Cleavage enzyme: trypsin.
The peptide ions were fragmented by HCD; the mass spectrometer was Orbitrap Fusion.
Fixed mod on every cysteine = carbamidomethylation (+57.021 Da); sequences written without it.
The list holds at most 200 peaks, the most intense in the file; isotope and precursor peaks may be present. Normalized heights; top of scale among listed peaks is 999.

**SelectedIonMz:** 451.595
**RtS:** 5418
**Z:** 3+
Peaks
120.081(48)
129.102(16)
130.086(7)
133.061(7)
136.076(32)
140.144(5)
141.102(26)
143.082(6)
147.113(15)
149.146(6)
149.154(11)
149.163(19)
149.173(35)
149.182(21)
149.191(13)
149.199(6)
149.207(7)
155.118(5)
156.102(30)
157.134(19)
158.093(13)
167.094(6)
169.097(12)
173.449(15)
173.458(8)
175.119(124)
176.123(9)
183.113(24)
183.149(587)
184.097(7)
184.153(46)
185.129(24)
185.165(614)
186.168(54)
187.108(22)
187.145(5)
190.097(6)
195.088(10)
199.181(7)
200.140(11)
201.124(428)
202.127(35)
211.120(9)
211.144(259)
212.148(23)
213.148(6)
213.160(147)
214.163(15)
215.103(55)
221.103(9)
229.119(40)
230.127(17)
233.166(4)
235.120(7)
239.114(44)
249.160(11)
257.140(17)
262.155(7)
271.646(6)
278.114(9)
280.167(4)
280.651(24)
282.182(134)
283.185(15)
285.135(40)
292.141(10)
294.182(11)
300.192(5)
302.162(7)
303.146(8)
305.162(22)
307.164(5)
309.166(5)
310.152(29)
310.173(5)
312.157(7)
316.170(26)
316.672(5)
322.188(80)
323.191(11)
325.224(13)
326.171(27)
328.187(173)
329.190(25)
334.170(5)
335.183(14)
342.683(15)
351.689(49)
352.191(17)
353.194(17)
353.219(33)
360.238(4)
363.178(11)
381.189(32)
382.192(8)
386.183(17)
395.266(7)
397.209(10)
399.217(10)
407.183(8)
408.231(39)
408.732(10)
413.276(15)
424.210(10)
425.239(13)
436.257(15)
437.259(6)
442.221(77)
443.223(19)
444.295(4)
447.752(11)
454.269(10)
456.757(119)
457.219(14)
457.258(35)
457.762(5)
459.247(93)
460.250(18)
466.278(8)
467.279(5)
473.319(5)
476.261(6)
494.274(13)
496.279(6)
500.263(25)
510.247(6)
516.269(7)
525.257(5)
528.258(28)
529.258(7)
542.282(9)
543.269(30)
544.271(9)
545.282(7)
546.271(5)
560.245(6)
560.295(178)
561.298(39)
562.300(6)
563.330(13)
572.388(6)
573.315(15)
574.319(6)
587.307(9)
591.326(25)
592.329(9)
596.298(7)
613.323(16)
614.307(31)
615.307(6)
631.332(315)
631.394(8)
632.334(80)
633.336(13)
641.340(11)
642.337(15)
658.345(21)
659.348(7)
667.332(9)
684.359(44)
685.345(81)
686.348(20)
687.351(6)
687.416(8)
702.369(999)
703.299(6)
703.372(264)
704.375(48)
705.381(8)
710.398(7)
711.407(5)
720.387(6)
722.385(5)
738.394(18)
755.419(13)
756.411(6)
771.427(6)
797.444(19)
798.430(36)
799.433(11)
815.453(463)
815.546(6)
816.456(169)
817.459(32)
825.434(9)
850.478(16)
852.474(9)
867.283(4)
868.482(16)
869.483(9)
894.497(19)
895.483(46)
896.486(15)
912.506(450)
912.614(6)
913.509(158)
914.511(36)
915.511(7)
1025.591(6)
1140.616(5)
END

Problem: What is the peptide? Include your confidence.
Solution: LVDIPLAATHFR (prob. 0.99)

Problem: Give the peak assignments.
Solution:
  120.081 imm F
  143.082 int. AA
  157.134 int. LA-CO
  158.093 y1-NH3+
  175.119 y1+
  176.123 y1+ isotope
  183.149 int. IP-CO
  184.153 int. IP-CO isotope
  185.129 int. LA
  185.165 a2+
  186.168 a2+ isotope
  187.108 int. VD-CO
  201.124 int. DI-CO
  202.127 int. DI-CO isotope
  211.120 int. TH-CO
  211.144 int. IP
  212.148 int. IP isotope
  213.160 b2+
  214.163 b2+ isotope
  215.103 int. VD
  221.103 int. TH-H2O
  229.119 int. DI
  230.127 y3++
  239.114 int. TH
  257.140 int. HF-CO
  271.646 y4-H2O++
  280.651 y4++
  282.182 int. PLA
  283.185 int. PLA isotope
  285.135 int. HF
  292.141 int. ATH-H2O
  300.192 a3+
  305.162 y2-NH3+
  307.164 y5-H2O++
  310.152 int. ATH
  310.173 b3-H2O+
  316.170 y5++
  316.672 y5++ isotope
  322.188 y2+
  323.191 y2+ isotope
  326.171 int. DIP
  328.187 b3+
  329.190 b3+ isotope
  342.683 y6-H2O++
  351.689 y6++
  352.191 y6++ isotope
  353.219 int. PLAA
  381.189 int. AATH
  382.192 int. AATH isotope
  386.183 int. THF
  395.266 int. IPLA
  408.231 y7++
  408.732 y7++ isotope
  425.239 int. VDIP
  442.221 y3-NH3+
  443.223 y3-NH3+ isotope
  447.752 y8-H2O++
  454.269 int. PLAAT
  456.757 y8++
  457.219 int. ATHF
  457.258 y8++ isotope
  457.762 y8++ 2nd isotope
  459.247 y3+
  460.250 y3+ isotope
  542.282 y4-H2O+
  543.269 y4-NH3+
  544.271 y4-NH3+ isotope
  560.295 y4+
  561.298 y4+ isotope
  562.300 y4+ 2nd isotope
  591.326 int. PLAATH
  592.329 int. PLAATH isotope
  613.323 y5-H2O+
  614.307 y5-NH3+
  615.307 y5-NH3+ isotope
  631.332 y5+
  632.334 y5+ isotope
  633.336 y5+ 2nd isotope
  684.359 y6-H2O+
  685.345 y6-NH3+
  686.348 y6-NH3+ isotope
  687.351 y6-NH3+ 2nd isotope
  702.369 y6+
  703.372 y6+ isotope
  704.375 y6+ 2nd isotope
  705.381 y6+ 3rd isotope
  797.444 y7-H2O+
  798.430 y7-NH3+
  799.433 y7-NH3+ isotope
  815.453 y7+
  816.456 y7+ isotope
  817.459 y7+ 2nd isotope
  894.497 y8-H2O+
  895.483 y8-NH3+
  896.486 y8-NH3+ isotope
  912.506 y8+
  913.509 y8+ isotope
  914.511 y8+ 2nd isotope
  915.511 y8+ 3rd isotope
  1025.591 y9+
  1140.616 y10+

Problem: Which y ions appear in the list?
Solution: y1, y2, y3, y4, y5, y6, y7, y8, y9 and y10.

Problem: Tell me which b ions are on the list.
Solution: b2 and b3.

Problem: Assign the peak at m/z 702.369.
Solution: The peak at m/z 702.369 is y6+: the last 6 residues (AATHFR), charge 1+.

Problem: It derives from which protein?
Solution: Aldehyde dehydrogenase (NAD) family protein (aldA, D5RD92), residues 105 to 116.